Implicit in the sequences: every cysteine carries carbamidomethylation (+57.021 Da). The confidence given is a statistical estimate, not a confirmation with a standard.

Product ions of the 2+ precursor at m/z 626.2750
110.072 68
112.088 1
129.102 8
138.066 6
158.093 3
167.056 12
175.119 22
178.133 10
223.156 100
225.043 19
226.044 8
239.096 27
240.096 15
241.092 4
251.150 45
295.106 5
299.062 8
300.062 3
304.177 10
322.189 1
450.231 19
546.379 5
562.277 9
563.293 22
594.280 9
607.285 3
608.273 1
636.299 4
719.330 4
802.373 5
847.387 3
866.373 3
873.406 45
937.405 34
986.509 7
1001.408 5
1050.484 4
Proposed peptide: HIAM(+15.99)M(+15.99)ADSTSR
Posterior probability: 99%
Modified residues: oxidation on M4 and oxidation on M5
Chemical formula: C48H82N16O19S2
Calculated mass: 1250.5384 Da
Matched intensity: 59%
Bonds covered: 5 of 10
From protein: H(+)-transporting two-sector ATPase (LMXM_33_3670, E9B5F8)
Protein's organism: Leishmania mexicana
Measured neutral mass: 1250.535 Da
Fragment assignments:
| m/z | ion |
|---|---|
| 110.07 | imm. H |
| 112.09 | imm. R-NH3 |
| 158.09 | y1-NH3 |
| 175.12 | y1 |
| 223.16 | a2 |
| 251.15 | b2 |
| 304.18 | b3-H2O |
| 322.19 | b3 |
| 450.23 | y4 |
| 594.28 | parent-CH4SO^2 |
| 636.30 | y6 |
| 719.33 | y7-CH4SO |
| 866.37 | y8-CH4SO |
| 937.41 | y9-CH4SO |
| 1001.41 | y9 |

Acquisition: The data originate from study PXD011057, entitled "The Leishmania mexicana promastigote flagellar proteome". Taxon: Leishmania mexicana MHOM/GT/2001/U1103. Calcium shock and shearing, sucrose gradient centrifugation, 1% octylglucoside soluble/insoluble split; SDS-PAGE lanes cut into eight gel slices, TCEP/iodoacetamide, PNGase F deglycosylation, trypsin digestion, C18 desalting; Ultimate 3000 RSLCnano coupled to Q Exactive Orbitrap. The peptides come from proteins digested with trypsin. MS/MS acquired on Q Exactive.